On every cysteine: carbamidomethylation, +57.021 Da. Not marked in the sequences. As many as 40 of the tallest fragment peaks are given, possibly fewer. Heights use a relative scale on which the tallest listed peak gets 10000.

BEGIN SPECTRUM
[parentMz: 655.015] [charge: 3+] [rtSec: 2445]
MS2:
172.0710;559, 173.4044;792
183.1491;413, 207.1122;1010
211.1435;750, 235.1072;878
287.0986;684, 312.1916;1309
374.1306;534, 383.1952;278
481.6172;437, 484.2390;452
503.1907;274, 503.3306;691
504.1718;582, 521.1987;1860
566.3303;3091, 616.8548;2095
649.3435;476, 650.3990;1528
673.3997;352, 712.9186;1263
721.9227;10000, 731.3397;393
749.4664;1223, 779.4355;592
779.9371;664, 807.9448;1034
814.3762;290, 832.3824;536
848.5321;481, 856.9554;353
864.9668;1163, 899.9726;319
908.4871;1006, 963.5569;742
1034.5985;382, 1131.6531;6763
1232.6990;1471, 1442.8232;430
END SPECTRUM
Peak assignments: 503.33 (y4+) | 650.40 (y5+) | 749.47 (y6+) | 848.53 (y7+) | 963.56 (y8+) | 1034.60 (y9+) | 1131.65 (y10+) | 566.33 (y10++) | 1232.70 (y11+) | 616.85 (y11++) | 673.40 (y12++) | 1442.82 (y13+) | 721.92 (y13++) | 779.44 (y14++) | 807.94 (y15++) | 864.97 (y16++) | 908.49 (y17++) | 235.11 (b2+) | 521.20 (b5+) | 731.34 (b7+) | 832.38 (b8+) | 712.92 (y13-H2O++) | 899.97 (y17-NH3++) | 503.19 (b5-H2O+) | 504.17 (b5-NH3+) | 814.38 (b8-H2O+) | 207.11 (a2+) | 649.34 (prec-NH3+++) | 172.07 (internal NG) | 183.15 (internal PL-CO) | 211.14 (internal PL) | 287.10 (internal NGD) | 312.19 (internal PLT) | 374.13 (internal SNGD) | 383.20 (internal GDPL) | 779.94 (y14++ 13C)
Assignment: FSNGDPLTPADVVFSLKR
Chance of being right: 99%
Not ruled out: none in contention
Share of listed intensity explained: 96% | Bonds covered: 14 of 17 | Protein match: Heme-binding protein A (hbpA, A0A0D8FTQ9) | Position in protein: 115-132

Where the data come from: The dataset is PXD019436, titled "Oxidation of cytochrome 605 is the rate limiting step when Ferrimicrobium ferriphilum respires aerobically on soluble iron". Organism of origin: Ferrimicrobium acidiphilum DSM 19497. Sample details: strain: DSM 19497; material: cells. Enzyme used for proteolysis: trypsin. Fragment spectra were generated by HCD and measured on Orbitrap Fusion.